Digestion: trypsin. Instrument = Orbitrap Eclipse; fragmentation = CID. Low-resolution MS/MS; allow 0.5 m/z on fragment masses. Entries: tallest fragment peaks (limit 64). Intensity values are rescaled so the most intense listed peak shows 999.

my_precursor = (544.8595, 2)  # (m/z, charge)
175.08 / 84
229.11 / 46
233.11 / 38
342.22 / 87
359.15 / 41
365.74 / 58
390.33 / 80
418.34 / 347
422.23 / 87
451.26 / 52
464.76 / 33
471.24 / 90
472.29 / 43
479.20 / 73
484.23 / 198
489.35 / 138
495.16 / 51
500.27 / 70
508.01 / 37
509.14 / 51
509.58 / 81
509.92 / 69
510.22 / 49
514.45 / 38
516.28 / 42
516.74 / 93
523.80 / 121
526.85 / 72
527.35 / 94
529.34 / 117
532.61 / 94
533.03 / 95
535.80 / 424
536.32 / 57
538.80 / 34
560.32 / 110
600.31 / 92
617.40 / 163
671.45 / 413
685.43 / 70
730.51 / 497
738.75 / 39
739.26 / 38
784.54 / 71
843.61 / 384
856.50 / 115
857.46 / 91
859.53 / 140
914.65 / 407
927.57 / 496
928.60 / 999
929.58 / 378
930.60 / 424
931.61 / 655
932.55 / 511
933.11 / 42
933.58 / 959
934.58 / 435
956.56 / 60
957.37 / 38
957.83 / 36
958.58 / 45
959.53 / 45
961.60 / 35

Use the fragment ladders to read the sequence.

At charge 2+, a precursor m/z of 544.8595 gives a neutral mass of 1087.704 Da.

y series, reading in from the C-terminus, initial value water plus a proton (19.018):
y1 175.08: +156.06 = R
y3 359.15: +184.07 = possibly A + L/I, or P + S
y5 529.34: +170.19 = possibly A + V, or G + L/I
y6 600.31: +70.97 = A
y7 671.45: +71.14 = A
Last y -> MH+ (whole peptide): 417.26 = L/I with the terminal +304.21

b-ion series, N-terminus onward, starting at 1.007 (a proton):
b1 418.34: +417.33 = L/I with the terminal +304.21
b2 489.35: +71.01 = A
b3 560.32: +70.97 = A
b4 617.40: +57.08 = G
b5 730.51: +113.11 = L/I
b6 843.61: +113.10 = L/I
b7 914.65: +71.04 = A
Mass difference, last b ion to MH+ minus H2O: 156.05 = R

This spectrum was matched to (tmtpro)-LAAGLLAR, which has a computed mass of 1087.704 Da. Telling L from I takes more than these masses.

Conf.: firm, 99%
What each peak is:
175.08 y1
359.15 y3
529.34 y5
600.31 y6
671.45 y7
418.34 b1
489.35 b2
560.32 b3
617.40 b4
730.51 b5
843.61 b6
914.65 b7
229.11 y2-NH3
342.22 y3-NH3
471.24 b2-H2O
390.33 a1
535.80 p-H2O^2